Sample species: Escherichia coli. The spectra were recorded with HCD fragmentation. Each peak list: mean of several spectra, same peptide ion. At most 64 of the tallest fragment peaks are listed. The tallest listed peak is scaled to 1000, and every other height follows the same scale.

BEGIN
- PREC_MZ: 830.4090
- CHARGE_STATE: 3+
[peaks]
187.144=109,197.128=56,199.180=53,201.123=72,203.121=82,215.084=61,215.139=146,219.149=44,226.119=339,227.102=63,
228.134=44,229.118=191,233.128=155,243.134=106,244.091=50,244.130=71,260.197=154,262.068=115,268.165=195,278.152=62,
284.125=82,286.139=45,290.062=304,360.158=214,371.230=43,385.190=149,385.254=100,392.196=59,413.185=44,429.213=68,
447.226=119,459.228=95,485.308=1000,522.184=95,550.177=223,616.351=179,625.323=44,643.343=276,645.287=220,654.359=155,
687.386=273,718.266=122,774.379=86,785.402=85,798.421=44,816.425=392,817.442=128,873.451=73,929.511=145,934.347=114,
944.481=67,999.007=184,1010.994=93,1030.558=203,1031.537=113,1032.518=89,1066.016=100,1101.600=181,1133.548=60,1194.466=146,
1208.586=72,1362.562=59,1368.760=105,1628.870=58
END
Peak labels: 485.31 (y4+) | 816.43 (y7+) | 226.12 (internal PQ) | 687.39 (y6+) | 645.29 (b6+) | 360.16 (b3+) | 1030.56 (y9+) | 268.17 (internal PAV) | 229.12 (b2+) | 1101.60 (y10+) | 616.35 (y5+) | 260.20 (y2+) | 215.14 (internal TL) | 929.51 (y8+) | 817.44 (y7+ M+1) | 187.14 (internal TL-CO) | 243.13 (internal LE) | 1368.76 (y13+) | 459.23 (b4+) | 201.12 (a2+) | 429.21 (internal PYPA) | 1628.87 (y15+) | 197.13 (internal TL-H2O) | 286.14 (internal VGE) | 798.42 (y7-H2O+) | 371.23 (y3-NH3+)
Peptide: LDMVGEP[Oxidation]CPYPAVATLEAMPQLK (likely); or LDMVGEPCP[Oxidation]YPAVATLEAMPQLK (unlikely)